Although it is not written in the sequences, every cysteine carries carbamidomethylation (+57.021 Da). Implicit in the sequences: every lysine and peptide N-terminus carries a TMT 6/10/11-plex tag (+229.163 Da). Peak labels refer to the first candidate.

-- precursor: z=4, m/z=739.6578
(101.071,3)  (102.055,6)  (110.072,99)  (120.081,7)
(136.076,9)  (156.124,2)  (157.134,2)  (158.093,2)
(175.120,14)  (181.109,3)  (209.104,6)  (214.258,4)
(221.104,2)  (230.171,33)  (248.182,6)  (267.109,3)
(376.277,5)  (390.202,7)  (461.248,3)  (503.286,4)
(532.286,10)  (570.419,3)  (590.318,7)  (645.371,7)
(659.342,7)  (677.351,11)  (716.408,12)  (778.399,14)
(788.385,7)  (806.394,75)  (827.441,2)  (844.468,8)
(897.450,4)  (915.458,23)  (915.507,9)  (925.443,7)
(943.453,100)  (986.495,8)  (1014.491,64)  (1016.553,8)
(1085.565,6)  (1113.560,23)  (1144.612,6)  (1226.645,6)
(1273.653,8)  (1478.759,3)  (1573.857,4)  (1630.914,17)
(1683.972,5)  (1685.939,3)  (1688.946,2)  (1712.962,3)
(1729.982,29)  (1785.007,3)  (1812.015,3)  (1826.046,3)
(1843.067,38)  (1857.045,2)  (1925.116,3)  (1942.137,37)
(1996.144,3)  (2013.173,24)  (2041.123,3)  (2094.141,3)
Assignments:
101.071 imm(Q)
102.055 imm(E)
110.072 imm(H)
158.093 y1-NH3
175.120 y1
181.109 int HA-CO
209.104 int HA
230.171 intact tag
267.109 int EH
390.202 b1
461.248 y4
503.286 b2
532.286 y5
570.419 int IVK
590.318 b3
645.371 y6
659.342 b4-H2O
677.351 b4
716.408 y7
778.399 a5
788.385 b5-H2O
806.394 b5
827.441 y8-NH3
844.468 y8
915.458 a6
915.507 y9
925.443 b6-H2O
943.453 b6
986.495 a7
1014.491 b7
1016.553 y10
1085.565 a8
1113.560 b8
1144.612 y11
1226.645 b9
1273.653 y12
1630.914 y13
1712.962 y14-NH3
1729.982 y14
1812.015 b12
1826.046 y15-NH3
1843.067 y15
1925.116 y16-NH3
1942.137 y16
1996.144 y17-NH3
2013.173 y17
2041.123 b14
2094.141 b15-H2O
Candidates:
  CLSSEHAVIVKEQTAQAIANTAR	confident
Modifications: only the fixed ones
Molecular formula: C120[13C]8H217N35[15N]2O40S
Theoretical neutral mass: 2954.6013 Da
Share of listed intensity explained: 93%
Bond coverage: 20 of 22
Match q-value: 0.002
Protein: Ubiquitin carboxyl-terminal hydrolase 28 (USP28, Q96RU2)
Protein positions: 733-755
Species: Homo sapiens
Observed mass: 2954.602 Da

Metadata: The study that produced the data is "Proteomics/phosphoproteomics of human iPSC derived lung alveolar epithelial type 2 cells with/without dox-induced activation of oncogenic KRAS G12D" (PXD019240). The specimen is from Homo sapiens. Sample details: strain: iPSC line with NKX2-1 GFP and SFTPC tdTomato reporters; material: iPSC-derived alveolar epithelial type 2 cells; genotype: doxycycline-inducible KRAS G12D in AAVS1; extract: whole proteome; tmt mix: doxycycline vs vehicle. enzyme=trypsin. Spectra were acquired on Q Exactive HF-X. The peak lists were processed by MaxQuant, which moves fragments of known charge to their 1+ m/z.